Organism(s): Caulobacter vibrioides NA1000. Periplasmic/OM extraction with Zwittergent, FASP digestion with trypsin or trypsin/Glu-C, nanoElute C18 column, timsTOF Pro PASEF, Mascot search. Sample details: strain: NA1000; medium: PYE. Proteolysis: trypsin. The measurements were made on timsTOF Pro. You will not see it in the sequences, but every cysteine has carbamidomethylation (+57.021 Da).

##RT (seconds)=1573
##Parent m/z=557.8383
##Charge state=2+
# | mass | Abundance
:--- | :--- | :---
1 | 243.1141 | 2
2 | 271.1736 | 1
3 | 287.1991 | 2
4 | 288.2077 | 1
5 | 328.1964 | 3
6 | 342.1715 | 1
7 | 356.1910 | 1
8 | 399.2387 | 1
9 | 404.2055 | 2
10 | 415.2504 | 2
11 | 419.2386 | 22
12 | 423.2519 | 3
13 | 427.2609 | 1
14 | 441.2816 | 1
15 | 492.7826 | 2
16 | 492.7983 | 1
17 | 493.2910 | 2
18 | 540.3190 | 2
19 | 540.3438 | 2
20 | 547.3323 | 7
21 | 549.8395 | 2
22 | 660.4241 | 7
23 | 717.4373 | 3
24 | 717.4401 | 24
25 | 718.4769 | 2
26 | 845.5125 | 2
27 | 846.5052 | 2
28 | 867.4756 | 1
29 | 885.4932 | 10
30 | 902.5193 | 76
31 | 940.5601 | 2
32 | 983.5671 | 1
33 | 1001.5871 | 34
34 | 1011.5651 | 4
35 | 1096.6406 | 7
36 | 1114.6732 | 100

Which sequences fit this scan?
LVGQGLKPFR
Conf.: very strong, 99%

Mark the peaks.
internal-GQGL at 356.1910, y3 at 419.2386, y7^2+ at 423.2519, y9-NH3^2+ at 492.7826, y4 at 547.3323, y5 at 660.4241, y6 at 717.4401, y8-NH3 at 885.4932, y8 at 902.5193, b9 at 940.5601, y9 at 1001.5871, p at 1114.6732

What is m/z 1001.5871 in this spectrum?
Ion: y9. m/z: 1001.5871. Corresponds to the last 9 residues (VGQGLKPFR), charge 1+.

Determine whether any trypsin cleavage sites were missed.
None.

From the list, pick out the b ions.
b9.

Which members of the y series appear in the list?
y3, y4, y5, y6, y7, y8 and y9.